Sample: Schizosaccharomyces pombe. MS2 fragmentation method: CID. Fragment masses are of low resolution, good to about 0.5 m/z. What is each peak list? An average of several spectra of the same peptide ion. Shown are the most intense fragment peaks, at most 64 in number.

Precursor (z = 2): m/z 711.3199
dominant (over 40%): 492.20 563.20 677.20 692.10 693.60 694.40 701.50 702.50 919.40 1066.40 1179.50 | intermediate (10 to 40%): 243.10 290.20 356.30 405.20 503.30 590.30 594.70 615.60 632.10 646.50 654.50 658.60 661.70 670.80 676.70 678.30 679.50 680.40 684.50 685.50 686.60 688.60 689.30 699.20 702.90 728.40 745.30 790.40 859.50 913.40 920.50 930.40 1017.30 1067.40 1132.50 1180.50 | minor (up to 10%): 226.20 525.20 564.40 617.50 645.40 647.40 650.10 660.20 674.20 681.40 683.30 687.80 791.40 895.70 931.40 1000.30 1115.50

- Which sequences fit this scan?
  1. NQLM[+15.9949]ELNASDDR (99%)

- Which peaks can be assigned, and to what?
  243.10 (b2) | 290.20 (y2) | 356.30 (b3) | 405.20 (y3) | 492.20 (y4) | 503.30 (b4) | 563.20 (y5) | 590.30 (y10(2+)) | 654.50 (y11(2+)) | 660.20 (y6-NH3) | 677.20 (y6) | 678.30 (y6 13C) | 728.40 (b6-NH3) | 745.30 (b6) | 790.40 (y7) | 791.40 (y7 13C) | 859.50 (b7) | 913.40 (b8-NH3) | 919.40 (y8) | 920.50 (y8 13C) | 930.40 (b8) | 931.40 (b8 13C) | 1017.30 (b9) | 1066.40 (y9) | 1067.40 (y9 13C) | 1115.50 (b10-NH3) | 1132.50 (b10) | 1179.50 (y10) | 1180.50 (y10 13C)